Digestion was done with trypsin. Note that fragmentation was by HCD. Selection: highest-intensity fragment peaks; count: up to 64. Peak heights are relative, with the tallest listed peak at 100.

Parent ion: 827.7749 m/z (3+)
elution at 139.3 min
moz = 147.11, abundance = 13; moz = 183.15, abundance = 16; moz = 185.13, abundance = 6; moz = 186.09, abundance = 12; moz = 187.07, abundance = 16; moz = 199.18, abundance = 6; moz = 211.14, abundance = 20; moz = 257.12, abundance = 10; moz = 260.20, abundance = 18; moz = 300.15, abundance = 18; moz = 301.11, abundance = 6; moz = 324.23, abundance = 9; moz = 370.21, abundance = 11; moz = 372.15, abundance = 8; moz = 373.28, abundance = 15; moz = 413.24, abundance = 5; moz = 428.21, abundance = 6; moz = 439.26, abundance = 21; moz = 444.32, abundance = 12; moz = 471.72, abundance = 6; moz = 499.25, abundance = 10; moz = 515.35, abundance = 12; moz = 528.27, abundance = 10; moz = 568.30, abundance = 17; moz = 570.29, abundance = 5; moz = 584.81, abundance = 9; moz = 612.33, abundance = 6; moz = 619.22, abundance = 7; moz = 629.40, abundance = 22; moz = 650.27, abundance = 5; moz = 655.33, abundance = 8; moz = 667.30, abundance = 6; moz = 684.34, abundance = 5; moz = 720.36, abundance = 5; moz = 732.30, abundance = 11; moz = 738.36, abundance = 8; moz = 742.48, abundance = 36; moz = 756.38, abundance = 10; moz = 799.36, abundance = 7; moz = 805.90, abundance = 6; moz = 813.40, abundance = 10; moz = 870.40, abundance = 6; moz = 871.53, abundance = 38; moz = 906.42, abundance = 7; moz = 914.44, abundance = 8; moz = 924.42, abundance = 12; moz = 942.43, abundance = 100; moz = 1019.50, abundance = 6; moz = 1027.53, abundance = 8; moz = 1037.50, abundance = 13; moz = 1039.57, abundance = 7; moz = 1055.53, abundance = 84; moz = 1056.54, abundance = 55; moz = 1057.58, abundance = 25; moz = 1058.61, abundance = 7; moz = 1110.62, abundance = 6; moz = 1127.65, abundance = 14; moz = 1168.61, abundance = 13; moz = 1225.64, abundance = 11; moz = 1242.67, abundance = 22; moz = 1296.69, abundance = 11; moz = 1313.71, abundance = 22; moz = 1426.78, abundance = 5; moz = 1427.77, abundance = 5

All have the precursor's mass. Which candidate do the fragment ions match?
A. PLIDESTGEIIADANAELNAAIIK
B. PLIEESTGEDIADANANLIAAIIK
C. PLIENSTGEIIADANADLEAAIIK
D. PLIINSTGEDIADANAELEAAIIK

Option A: PLIDESTGEIIADANAELNAAIIK.

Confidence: 99%
Fragment ions: 147.11 y(1), 183.15 a(2), 185.13 int IA, 186.09 int AN, 187.07 int GE, 211.14 b(2), 257.12 int ANA, 260.20 y(2), 300.15 int GEI, 301.11 int DAN, 324.23 b(3), 370.21 int LNAA, 372.15 int ADAN, 373.28 y(3), 413.24 int GEII, 428.21 int NAEL, 439.26 b(4), 444.32 y(4), 515.35 y(5), 568.30 b(5), 629.40 y(6), 655.33 b(6), 738.36 b(7)-H2O, 742.48 y(7), 756.38 b(7), 813.40 b(8), 871.53 y(8), 1027.53 a(10), 1039.57 y(10)-NH3, 1055.53 b(10), 1110.62 y(11)-NH3, 1127.65 y(11), 1168.61 b(11), 1225.64 y(12)-NH3, 1242.67 y(12), 1296.69 y(13)-NH3, 1313.71 y(13), 1426.78 y(14)